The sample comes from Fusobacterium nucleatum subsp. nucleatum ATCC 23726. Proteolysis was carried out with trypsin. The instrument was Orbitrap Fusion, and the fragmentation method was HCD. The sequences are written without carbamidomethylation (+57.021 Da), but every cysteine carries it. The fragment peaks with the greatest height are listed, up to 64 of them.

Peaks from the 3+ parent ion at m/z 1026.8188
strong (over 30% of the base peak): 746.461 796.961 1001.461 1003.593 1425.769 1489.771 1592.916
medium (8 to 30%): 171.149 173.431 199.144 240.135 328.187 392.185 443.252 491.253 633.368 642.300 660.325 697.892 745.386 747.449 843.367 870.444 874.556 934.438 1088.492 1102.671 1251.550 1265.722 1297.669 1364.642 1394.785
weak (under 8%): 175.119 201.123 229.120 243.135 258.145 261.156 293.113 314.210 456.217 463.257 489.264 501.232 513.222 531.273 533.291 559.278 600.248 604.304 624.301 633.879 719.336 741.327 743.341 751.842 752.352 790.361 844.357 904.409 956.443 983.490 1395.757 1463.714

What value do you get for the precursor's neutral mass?
3077.435 Da; that is (m/z − 1.00728) times 3.

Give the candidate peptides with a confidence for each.
EKTEATPETQGSNELVIYSPNADDEVNK
Conf.: 99%

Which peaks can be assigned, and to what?
261.16 y2; 489.26 y4; 604.30 y5; 719.34 y6; 790.36 y7; 904.41 y8; 1001.46 y9; 501.23 y9++; 1088.49 y10; 1251.55 y11; 1364.64 y12; 1463.71 y13; 258.15 b2; 559.28 b5; 660.33 b6; 751.84 b14++; 240.14 b2-H2O

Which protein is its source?
ABC transporter, solute-binding protein (HMPREF0397_0709, D5RBX4), residues 26 to 53.

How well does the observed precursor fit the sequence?
The m/z calculates to 1026.8177, so the error is +1.1 ppm.

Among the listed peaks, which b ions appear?
b2, b5, b6 and b14.